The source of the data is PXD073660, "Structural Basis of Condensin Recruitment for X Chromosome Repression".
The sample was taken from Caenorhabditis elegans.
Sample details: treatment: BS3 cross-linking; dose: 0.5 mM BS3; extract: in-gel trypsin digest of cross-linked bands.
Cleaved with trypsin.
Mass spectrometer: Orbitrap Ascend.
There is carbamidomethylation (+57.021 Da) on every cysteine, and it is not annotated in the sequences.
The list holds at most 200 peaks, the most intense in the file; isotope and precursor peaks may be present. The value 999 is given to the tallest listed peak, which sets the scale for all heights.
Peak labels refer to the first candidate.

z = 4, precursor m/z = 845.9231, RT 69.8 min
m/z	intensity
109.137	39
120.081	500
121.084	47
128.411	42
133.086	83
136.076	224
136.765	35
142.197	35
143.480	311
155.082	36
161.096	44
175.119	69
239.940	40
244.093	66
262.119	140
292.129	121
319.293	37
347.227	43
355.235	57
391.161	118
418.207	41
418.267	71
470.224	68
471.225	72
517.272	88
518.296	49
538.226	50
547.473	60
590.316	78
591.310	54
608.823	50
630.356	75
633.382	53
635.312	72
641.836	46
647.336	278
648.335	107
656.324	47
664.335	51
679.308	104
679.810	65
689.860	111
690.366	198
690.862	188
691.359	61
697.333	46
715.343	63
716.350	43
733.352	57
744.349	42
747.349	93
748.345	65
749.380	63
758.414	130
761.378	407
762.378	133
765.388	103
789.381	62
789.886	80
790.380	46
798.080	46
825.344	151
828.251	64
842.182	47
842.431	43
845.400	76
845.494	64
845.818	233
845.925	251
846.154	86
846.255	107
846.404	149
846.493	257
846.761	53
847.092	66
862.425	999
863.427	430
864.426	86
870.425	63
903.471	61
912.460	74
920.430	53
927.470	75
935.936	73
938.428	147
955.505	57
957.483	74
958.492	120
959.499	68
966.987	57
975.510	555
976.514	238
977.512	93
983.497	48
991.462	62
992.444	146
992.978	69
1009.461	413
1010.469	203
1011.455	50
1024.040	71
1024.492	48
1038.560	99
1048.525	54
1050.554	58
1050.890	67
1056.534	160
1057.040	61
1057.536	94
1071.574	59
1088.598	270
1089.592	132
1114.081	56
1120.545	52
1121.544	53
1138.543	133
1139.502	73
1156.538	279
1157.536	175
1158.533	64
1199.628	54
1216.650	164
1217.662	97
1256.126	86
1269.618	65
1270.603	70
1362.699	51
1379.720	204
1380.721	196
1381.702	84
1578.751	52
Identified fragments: y9 = 862.425; y10 = 975.510; imm(F) = 120.081; y9+i = 863.427; b9 = 1009.461; y8 = 761.378; b10 = 1156.538; y7 = 647.336; y11 = 1088.598; parent^4 = 845.925; y10+i = 976.514; imm(Y) = 136.076; y13 = 1379.720; b9+i = 1010.469; y13^2 = 690.366; y13+i = 1380.721; y13^2+i = 690.862; b10+i = 1157.536; y12 = 1216.650; y20^2 = 1056.534; b7 = 825.344; b8 = 938.428; b9-17 = 992.444; b2 = 262.119; y8+i = 762.378; internal-YQ = 292.129; y10-17 = 958.492; b3 = 391.161; y7+i = 648.335; y12+i = 1217.662; y20^2+2i = 1057.536; y10+2i = 977.512; y9+2i = 864.426; y6 = 590.316; b10-17 = 1139.502; y4 = 418.267; y10-17+i = 959.499; internal-NE = 244.093; b11 = 1269.618; b10+2i = 1158.533; b9-18 = 991.462; y20^2+i = 1057.040; y13^2+2i = 691.359; y11-17 = 1071.574; internal-QLI = 355.235; y12-17 = 1199.628; y13-17 = 1362.699; b4 = 538.226; y12^2 = 608.823; internal-LYQL = 518.296; imm(F)+i = 121.084; y3 = 347.227; y8-17 = 744.349
Top candidate: FNEFSEALAFLGTTTQMLYQLITNGGDASLK
Estimated probability: 99%
Other contenders: none
Mods: none
Molecular formula: C152H234N36O49S
Theoretical neutral mass: 3379.6646 Da
Error: -0.4 ppm
Bonds covered: 18 of 30
Source protein: Chromosome condensation protein dpy-27 (dpy-27, P48996)
Position in protein: 1183-1213
Protein's organism: Caenorhabditis elegans
Order not shown by the fragments: F1-N2, S5-A7, G12-L18, G26-D27, S29-K31